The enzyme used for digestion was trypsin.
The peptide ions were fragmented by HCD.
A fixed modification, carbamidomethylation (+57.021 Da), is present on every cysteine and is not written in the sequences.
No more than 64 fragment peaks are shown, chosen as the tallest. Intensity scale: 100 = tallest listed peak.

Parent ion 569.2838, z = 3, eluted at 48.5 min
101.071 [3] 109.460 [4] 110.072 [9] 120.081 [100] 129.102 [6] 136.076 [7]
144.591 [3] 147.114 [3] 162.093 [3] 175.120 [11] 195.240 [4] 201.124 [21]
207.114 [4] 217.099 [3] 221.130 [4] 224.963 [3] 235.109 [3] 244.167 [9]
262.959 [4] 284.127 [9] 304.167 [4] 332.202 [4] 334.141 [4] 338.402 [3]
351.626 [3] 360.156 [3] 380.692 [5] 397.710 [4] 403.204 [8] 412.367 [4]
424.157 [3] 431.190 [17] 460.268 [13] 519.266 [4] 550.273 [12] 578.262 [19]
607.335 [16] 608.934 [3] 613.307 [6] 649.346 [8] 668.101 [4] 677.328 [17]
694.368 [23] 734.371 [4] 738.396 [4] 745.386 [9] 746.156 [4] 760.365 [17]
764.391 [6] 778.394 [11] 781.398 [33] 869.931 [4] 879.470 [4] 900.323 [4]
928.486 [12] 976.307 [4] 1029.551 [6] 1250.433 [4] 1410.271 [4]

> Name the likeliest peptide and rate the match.
FPDAFVTFSSFQR[Deamidated]R
Confidence: secure, 99%
Next best: none found

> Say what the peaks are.
  175.120 y1
  332.202 y2
  460.268 y3
  607.335 y4
  304.167 y4^2
  694.368 y5
  781.398 y6
  360.156 b3
  431.190 b4
  578.262 b5
  677.328 b6
  760.365 b7-H2O
  201.124 internal VT
  207.114 internal FS-CO
  217.099 internal FS-H2O
  235.109 internal FS
  284.127 internal PDA
  334.141 internal DAF
  101.071 imm Q
  120.081 imm F

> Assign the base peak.
m/z 120.081 corresponds to imm F, i.e. the immonium ion of phenylalanine.